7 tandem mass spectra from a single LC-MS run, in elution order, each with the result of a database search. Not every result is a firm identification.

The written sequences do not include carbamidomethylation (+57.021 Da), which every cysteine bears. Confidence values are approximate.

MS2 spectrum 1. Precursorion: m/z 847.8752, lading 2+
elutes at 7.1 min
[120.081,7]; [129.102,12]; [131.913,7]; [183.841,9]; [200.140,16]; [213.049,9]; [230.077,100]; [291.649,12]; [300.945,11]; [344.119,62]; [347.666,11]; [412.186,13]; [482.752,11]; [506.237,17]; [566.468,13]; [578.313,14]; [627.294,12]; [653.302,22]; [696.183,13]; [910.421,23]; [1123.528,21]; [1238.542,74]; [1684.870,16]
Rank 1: DNNCNIENKDMLSK
Assignment confidence: 0.45
Not ruled out: none found
Marked peaks: y1-H2O = 129.102 | b2-NH3 = 213.049 | b2 = 230.077 | b3 = 344.119

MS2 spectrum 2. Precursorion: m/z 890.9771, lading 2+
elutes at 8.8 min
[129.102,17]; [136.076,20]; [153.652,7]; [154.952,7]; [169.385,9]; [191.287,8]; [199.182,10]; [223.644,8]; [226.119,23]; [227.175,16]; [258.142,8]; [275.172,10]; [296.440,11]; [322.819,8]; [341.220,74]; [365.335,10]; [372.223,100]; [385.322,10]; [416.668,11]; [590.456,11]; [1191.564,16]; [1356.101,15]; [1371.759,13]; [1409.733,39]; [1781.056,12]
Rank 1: no confident match

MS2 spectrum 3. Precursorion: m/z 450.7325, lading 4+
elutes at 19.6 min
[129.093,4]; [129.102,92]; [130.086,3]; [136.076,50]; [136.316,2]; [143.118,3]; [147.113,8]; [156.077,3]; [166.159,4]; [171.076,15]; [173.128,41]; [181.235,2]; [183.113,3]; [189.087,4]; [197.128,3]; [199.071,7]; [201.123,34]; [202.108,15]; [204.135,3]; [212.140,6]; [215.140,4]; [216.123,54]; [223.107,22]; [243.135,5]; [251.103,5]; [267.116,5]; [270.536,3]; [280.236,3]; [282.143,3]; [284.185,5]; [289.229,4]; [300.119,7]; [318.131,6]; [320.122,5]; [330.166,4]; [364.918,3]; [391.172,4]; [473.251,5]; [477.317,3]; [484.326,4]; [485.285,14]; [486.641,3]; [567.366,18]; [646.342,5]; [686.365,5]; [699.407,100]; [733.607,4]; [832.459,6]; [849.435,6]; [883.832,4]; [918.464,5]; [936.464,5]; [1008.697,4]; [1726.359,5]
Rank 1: none found

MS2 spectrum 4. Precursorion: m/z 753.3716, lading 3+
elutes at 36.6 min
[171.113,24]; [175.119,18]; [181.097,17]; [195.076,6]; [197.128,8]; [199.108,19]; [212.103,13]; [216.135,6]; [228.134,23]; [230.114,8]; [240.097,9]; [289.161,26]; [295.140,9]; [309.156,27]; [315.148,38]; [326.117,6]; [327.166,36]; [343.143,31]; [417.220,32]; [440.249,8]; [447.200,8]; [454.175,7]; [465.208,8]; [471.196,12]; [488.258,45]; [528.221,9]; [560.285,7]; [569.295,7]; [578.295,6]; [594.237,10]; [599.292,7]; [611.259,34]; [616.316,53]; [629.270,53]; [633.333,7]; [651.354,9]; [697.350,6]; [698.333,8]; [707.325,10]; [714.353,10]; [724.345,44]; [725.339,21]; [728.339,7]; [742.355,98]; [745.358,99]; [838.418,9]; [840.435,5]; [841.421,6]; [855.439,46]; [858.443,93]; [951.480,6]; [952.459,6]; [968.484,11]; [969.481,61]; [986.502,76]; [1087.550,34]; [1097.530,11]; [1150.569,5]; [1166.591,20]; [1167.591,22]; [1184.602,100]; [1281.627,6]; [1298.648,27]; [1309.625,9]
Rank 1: M[Oxidation]HM[Oxidation]GAGTILNLTQLEQAQNR
Assignment confidence: 0.90
Not ruled out: none found
Modifications: oxidation on M1 and oxidation on M3
Monoisotopic mass: 2257.0943 Da
Taxon: Helicobacter pylori
Marked peaks: y1 = 175.119 | internal AGT-H2O = 212.103 | internal AGT = 230.114 | y2 = 289.161 | y3 = 417.220 | y4 = 488.258 | y5-NH3 = 599.292 | y5 = 616.316 | y6-NH3 = 728.339 | y6 = 745.358 | y7-H2O = 840.435 | y7-NH3 = 841.421 | y7 = 858.443 | y8-H2O = 968.484 | y8-NH3 = 969.481 | y8 = 986.502 | y9 = 1087.550

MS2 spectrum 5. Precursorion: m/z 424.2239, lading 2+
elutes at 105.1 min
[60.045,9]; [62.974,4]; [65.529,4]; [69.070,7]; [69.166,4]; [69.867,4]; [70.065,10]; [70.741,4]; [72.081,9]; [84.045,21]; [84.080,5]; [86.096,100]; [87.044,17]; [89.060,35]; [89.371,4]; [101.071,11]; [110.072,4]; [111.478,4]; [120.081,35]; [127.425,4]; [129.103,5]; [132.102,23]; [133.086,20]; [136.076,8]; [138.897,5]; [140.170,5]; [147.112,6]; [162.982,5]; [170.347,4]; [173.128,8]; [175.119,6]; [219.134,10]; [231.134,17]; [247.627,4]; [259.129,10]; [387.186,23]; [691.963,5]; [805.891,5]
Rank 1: not identified

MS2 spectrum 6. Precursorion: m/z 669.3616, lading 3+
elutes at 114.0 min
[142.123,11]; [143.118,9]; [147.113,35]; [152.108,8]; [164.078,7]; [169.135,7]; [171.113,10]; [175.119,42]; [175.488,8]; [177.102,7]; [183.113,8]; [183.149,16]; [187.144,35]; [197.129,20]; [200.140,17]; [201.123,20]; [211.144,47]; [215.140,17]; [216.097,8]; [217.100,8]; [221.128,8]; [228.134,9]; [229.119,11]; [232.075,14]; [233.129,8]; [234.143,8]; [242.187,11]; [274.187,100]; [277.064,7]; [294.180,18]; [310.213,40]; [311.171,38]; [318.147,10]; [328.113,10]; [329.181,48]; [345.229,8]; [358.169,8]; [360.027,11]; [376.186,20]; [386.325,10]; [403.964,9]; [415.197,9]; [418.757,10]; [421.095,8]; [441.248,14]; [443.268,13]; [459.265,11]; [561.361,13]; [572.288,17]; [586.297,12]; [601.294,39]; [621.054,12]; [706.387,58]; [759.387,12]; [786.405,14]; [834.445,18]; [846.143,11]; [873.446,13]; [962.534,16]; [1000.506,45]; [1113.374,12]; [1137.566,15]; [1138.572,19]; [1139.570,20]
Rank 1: none found

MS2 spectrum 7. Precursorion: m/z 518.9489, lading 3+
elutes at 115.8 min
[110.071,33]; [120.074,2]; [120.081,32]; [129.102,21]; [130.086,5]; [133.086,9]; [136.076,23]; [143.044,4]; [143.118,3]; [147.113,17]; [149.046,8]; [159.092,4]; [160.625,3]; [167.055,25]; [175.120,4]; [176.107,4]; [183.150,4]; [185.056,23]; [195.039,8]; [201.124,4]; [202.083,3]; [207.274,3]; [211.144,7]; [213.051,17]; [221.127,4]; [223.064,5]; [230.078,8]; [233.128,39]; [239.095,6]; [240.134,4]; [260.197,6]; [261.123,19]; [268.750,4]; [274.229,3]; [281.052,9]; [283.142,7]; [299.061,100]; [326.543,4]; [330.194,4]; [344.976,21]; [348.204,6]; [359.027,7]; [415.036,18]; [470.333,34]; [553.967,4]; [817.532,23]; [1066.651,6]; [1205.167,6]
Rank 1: DNPYFTPLHPLLK
Assignment confidence: 0.90
Not ruled out: none found
Modifications: none
Monoisotopic mass: 1553.8242 Da
Taxon: Helicobacter pylori
Marked peaks: Imm-H = 110.071 | Imm-F = 120.081 | y1-H2O = 129.102 | y1-NH3 = 130.086 | Imm-Y = 136.076 | y1 = 147.113 | a2 = 202.083 | b2-NH3 = 213.051 | b2 = 230.078 | y2 = 260.197 | internal PLH = 348.204 | y4 = 470.333 | y7 = 817.532

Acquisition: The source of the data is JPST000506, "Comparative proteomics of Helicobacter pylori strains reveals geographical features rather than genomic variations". The study profiles the whole proteomes of 7 Helicobacter pylori strains by LC-MS/MS. It searches the data against a non-redundant tryptic peptide database built from 52 sequenced H. pylori genomes, so that strains without a sequenced genome can also be analysed. Strains are clustered by proteome profile and compared with genome-based clustering, and phosphorylation sites are identified. Sample conditions: organism: Helicobacter pylori. The digestion used trypsin.